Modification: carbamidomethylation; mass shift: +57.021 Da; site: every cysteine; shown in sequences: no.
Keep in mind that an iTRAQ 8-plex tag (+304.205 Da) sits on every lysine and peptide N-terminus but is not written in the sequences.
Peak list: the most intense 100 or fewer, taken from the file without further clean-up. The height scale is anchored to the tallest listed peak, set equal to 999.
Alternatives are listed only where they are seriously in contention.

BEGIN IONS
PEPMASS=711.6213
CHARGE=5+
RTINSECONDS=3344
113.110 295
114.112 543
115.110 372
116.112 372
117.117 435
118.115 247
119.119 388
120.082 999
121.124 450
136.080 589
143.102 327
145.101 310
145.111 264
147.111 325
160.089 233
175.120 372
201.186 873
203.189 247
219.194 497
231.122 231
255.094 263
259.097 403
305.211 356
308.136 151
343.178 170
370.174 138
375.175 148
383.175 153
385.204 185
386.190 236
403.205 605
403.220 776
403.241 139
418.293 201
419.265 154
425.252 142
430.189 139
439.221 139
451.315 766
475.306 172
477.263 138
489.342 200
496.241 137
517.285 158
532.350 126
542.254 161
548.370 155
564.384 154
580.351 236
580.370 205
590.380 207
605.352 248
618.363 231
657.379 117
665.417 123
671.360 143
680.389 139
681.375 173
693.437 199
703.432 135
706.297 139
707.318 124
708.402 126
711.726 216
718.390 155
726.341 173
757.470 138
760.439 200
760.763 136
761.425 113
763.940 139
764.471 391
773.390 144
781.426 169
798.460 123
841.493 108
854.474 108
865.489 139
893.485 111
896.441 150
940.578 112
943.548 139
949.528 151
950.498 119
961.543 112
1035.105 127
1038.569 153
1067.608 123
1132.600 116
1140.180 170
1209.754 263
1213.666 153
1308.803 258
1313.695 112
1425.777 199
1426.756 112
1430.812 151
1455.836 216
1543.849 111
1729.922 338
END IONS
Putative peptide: KLTEEVFAITGRDPLIEVAVALEK (good)
Chemical formula: C141[13C]21H273N38[15N]3O46
Calculated mass: 3553.0899 Da
Precursor mass error: -5.6 ppm
Matched intensity: 25%
Backbone bonds with an ion: 9 of 23
Neutral mass: 3553.070 Da
Fragment matches: y1 451.315; y2 580.370; y3 693.437; y4 764.471; y14+++ 605.352; b5 1209.754; b6 1308.803; b13++ 1035.105; b15++ 1140.180; b15+++ 760.439; cleaved tag 305.211; reporter 113.110; reporter 114.112; reporter 115.110; reporter 116.112; reporter 117.117; reporter 118.115; reporter 119.119

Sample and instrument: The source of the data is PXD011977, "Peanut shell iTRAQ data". The sample originates from Arachis hypogaea. Cleavage enzyme: trypsin. Measured on TripleTOF 5600.